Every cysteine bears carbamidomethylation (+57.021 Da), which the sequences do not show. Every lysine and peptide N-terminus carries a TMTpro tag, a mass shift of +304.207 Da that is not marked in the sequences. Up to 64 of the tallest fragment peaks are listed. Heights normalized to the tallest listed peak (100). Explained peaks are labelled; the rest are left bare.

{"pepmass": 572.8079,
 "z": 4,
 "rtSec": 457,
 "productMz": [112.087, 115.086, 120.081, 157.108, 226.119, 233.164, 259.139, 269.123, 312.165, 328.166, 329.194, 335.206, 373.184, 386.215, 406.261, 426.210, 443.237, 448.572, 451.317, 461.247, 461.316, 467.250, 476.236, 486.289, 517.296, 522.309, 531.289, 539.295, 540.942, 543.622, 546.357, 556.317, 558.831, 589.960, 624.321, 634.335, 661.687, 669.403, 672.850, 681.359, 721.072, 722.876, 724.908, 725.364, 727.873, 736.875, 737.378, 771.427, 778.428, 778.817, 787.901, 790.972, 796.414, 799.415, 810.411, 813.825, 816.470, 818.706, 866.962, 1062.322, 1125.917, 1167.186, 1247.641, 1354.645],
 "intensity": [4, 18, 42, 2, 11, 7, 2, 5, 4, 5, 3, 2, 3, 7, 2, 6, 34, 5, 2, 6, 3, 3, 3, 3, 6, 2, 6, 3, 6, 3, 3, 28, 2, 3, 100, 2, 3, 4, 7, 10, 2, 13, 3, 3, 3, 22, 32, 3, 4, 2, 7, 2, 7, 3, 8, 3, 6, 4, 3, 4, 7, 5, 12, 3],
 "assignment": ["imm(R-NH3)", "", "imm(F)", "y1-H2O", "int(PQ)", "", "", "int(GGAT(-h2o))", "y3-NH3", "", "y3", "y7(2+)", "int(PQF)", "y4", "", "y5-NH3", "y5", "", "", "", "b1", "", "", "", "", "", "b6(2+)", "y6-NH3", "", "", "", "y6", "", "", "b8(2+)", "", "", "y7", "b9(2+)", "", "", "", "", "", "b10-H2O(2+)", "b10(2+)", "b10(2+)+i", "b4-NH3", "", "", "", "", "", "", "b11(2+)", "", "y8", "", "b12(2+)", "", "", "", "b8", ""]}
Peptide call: RPTEICADPQFIIGGAT(-h2o)R
P(correct): 0.65
Precursor neutral mass: 2287.202 Da

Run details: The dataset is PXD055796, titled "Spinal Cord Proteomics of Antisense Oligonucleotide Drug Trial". The sample was sourced from Homo sapiens. Sample details: run type: fraction series; material: spinal cord tissue; extract: high-pH reversed-phase peptide fraction; fraction: 87. For digestion, trypsin was used. MS instrument: Orbitrap Astral | fragmentation: HCD.